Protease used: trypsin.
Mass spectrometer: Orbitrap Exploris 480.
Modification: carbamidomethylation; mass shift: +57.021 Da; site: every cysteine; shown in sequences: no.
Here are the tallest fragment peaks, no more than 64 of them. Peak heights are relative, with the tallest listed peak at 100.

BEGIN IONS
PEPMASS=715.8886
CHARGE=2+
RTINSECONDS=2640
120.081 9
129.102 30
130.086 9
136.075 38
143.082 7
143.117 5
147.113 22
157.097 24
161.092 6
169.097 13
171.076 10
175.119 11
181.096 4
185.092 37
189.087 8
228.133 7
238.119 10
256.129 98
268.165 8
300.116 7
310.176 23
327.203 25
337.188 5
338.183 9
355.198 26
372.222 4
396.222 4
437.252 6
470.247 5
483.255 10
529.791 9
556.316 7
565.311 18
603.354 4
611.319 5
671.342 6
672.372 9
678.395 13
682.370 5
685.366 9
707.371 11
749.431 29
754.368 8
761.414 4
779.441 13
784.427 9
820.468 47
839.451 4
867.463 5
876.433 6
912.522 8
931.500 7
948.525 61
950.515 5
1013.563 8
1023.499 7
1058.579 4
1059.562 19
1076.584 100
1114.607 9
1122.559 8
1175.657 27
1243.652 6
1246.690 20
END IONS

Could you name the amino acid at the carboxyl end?
Arginine (R)

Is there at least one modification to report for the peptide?
Modifications to report: none.

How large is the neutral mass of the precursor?
With 1.00728 as the proton mass, (m/z − 1.00728) × 2 = 1429.763 Da.

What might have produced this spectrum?
SPAVQQAAIQVYR, almost certain, 99%

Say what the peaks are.
  175.119 y1
  338.183 y2
  437.252 y3
  565.311 y4
  678.395 y5
  749.431 y6
  820.468 y7
  948.525 y8
  1076.584 y9
  1175.657 y10
  1246.690 y11
  672.372 y12²⁺
  185.092 b2
  256.129 b3
  355.198 b4
  483.255 b5
  611.319 b6
  931.500 y8-NH3
  1059.562 y9-NH3
  238.119 b3-H2O
  337.188 b4-H2O
  157.097 a2
  228.133 a3
  327.203 a4
  707.371 prec-NH3²⁺
  143.082 internal AA
  169.097 internal PA
  268.165 internal PAV
  396.222 internal PAVQ
  136.075 imm Y

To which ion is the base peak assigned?
Peak at m/z 1076.584, assigned y9: the last 9 residues (QQAAIQVYR), charge 1+.

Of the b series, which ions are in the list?
b2, b3, b4, b5 and b6.

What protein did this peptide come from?
Vitellogenin domain-containing protein (apobb.1, A0A8C4GX89), residues 503 to 515; the same sequence is also encoded elsewhere (other genes: 1).

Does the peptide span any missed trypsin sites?
None were missed.